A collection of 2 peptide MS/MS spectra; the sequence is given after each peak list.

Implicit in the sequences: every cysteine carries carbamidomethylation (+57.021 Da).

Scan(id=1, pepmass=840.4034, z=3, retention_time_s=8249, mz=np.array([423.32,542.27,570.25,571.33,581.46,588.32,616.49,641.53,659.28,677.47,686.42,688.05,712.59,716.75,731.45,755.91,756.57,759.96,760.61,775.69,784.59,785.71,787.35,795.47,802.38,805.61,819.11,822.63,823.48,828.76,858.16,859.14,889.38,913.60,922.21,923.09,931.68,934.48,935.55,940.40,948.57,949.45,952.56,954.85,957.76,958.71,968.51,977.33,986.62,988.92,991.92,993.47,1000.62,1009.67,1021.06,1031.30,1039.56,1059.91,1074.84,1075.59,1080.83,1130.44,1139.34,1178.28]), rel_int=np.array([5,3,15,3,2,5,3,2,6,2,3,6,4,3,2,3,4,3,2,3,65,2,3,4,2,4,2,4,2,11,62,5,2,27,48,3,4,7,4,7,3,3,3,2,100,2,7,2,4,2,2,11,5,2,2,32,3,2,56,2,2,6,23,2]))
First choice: ELESFAQFGSDLDEFTASKLER
Confidence: 0.90
Peak annotations: y13++ = 755.91, y14++ = 784.59, y15++ = 858.16, y16++ = 922.21, y17++ = 957.76, y18++ = 1031.30, y19++ = 1074.84, y20++ = 1139.34, b8+ = 952.56, b6-H2O+ = 659.28

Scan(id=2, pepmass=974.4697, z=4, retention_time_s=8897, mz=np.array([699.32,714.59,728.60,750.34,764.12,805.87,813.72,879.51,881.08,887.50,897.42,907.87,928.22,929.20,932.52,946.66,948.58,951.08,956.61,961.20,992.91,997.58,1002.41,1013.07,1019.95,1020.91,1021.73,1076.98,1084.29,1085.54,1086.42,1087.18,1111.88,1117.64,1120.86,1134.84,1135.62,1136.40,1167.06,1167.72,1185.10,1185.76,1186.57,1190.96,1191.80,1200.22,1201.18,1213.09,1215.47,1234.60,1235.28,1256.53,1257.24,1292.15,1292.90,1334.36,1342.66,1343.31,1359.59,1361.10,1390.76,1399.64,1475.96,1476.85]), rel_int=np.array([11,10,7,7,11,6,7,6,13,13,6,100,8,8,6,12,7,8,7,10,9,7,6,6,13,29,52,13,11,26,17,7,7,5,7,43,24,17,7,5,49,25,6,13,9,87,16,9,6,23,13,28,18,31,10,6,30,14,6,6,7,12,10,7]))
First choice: IKNENANAATALTDVTTQFVTIFESMDNEYMKER
Confidence: 0.90
Peak annotations: y9+ = 1215.47, y15++ = 946.66, y16++ = 1019.95, y18++ = 1134.84, y19++ = 1185.10, y20++ = 1234.60, y21++ = 1292.15, y22++ = 1342.66, b14++ = 714.59, b15++ = 764.12, b19++ = 1002.41, y17++ or y8+ = 1084.29, y23++ or a14+ = 1399.64

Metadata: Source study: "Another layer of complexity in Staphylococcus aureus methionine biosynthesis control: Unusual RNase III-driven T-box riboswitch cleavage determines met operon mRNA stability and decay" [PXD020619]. The sample derives from Staphylococcus aureus subsp. aureus str. Newman. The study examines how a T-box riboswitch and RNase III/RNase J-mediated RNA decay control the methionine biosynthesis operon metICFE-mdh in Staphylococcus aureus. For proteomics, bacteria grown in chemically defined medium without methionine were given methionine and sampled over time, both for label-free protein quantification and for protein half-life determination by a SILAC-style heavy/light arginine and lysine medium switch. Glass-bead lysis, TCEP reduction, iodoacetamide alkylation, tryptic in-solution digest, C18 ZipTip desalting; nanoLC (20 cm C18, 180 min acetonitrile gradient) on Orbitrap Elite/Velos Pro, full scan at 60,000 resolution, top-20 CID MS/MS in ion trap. The protease used was trypsin. Tandem mass spectra were obtained by CID. The fragment scans are low resolution (about ±0.5 m/z).